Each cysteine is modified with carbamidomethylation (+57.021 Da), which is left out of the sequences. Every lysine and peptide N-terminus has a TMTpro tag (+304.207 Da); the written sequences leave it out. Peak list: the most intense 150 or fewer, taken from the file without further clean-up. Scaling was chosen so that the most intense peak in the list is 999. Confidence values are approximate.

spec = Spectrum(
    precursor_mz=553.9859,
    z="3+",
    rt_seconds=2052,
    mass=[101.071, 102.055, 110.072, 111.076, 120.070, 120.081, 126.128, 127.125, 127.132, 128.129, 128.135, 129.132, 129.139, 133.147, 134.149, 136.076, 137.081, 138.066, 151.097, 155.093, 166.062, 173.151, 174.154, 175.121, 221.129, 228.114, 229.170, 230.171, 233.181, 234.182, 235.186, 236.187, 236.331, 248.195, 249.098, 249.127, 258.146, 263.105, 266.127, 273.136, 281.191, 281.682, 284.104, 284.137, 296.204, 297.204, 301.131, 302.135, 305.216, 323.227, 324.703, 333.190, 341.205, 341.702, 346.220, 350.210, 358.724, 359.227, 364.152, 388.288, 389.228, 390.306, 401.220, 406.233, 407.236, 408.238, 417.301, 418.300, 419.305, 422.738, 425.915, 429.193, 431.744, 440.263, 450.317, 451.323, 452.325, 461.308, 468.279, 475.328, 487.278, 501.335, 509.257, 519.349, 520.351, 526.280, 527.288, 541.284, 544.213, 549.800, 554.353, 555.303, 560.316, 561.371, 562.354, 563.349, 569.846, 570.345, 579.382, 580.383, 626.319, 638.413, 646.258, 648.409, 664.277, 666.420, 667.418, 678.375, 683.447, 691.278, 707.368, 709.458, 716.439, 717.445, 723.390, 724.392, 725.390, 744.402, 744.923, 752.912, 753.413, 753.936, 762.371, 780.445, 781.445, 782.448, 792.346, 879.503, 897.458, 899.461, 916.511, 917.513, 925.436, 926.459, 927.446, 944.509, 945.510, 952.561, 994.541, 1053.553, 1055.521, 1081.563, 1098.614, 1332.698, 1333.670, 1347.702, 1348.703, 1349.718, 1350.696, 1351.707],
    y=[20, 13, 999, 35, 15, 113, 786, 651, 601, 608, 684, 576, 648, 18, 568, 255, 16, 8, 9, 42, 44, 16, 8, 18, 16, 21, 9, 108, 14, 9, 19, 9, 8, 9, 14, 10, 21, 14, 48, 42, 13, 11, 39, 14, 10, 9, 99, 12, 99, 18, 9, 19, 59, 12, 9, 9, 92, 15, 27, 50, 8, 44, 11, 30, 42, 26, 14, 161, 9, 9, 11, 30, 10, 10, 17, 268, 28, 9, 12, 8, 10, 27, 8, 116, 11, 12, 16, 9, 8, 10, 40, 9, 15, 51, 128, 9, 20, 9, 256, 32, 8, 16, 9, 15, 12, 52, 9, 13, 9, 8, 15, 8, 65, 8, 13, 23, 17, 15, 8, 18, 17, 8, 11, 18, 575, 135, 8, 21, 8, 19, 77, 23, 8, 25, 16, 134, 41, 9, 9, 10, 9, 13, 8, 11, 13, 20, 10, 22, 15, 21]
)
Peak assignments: 451.323: y1, 579.382: y2, 716.439: y3, 358.724: y3^2+, 879.503: y4, 994.541: y5, 418.300: b1, 519.349: b2, 666.420: b3, 781.445: b4, 944.509: b5, 1081.563: b6, 541.284: b6^2+, 561.371: y2-H2O, 562.354: y2-NH3, 281.682: y2-NH3^2+, 350.210: y3-NH3^2+, 431.744: y4-NH3^2+, 501.335: b2-H2O, 648.409: b3-H2O, 390.306: a1, 916.511: a5, 263.105: int FD, 266.127: int HQ, 273.136: int YH-CO, 301.131: int YH, 364.152: int TFD, 429.193: int YHQ, 101.071: Q immonium, 110.072: H immonium, 120.081: F immonium, 136.076: Y immonium, 305.216: cleaved tag, 126.128: reporter, 127.125: reporter, 127.132: reporter, 128.129: reporter, 128.135: reporter, 129.132: reporter, 129.139: reporter, 133.147: reporter, 134.149: reporter, 111.076: H immonium isotope, 137.081: Y immonium isotope, 302.135: int YH isotope, 359.227: y3^2+ isotope, 419.305: b1 isotope, 452.325: y1 isotope, 520.351: b2 isotope, 580.383: y2 isotope, 667.418: b3 isotope, 717.445: y3 isotope, 782.448: b4 isotope, 917.513: a5 isotope, 945.510: b5 isotope
Peptide matches:
* LTFDYHQK - 99%
PTMs: only the fixed ones | Elemental formula: C65[13C]14H120N14[15N]4O20 | Calculated monoisotopic mass: 1658.9277 Da | Bonds covered: 7 of 7 | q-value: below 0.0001 | Taxon: Mus musculus | Neutral mass: 1658.936 Da | Residues whose order the peaks leave open: none

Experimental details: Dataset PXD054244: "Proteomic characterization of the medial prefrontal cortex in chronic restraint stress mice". The sample was obtained from Mus musculus. Sample details: material: medial prefrontal cortex. Peptides were produced with trypsin as the protease. The peptides were measured on Orbitrap Fusion Lumos.